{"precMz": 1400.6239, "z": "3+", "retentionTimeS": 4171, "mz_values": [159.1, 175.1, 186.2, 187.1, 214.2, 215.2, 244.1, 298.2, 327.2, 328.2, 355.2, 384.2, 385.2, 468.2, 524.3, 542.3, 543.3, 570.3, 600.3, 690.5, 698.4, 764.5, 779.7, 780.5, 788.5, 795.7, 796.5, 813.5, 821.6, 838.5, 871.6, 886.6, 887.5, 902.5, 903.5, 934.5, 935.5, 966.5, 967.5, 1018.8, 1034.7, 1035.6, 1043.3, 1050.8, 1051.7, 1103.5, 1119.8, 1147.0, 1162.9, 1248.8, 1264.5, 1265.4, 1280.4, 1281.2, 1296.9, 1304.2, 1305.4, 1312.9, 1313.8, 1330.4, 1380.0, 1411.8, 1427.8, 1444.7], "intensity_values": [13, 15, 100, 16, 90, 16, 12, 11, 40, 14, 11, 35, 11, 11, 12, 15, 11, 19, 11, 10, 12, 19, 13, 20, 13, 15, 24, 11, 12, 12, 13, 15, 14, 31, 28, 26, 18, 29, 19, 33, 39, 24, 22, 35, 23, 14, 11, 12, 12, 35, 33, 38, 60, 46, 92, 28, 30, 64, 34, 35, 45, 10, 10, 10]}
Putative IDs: no reliable match
Precursor neutral mass: 4198.850 Da

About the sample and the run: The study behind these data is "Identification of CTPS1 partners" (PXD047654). Origin (species): Homo sapiens. Sample conditions: strain: HEK293T; material: cells; extract: GFP-Trap immunoprecipitate, on-bead tryptic digest. Protein cleavage by trypsin. The measurements used Orbitrap Fusion as the mass spectrometer and HCD for fragmentation. Low-resolution MS/MS; allow 0.5 m/z on fragment masses.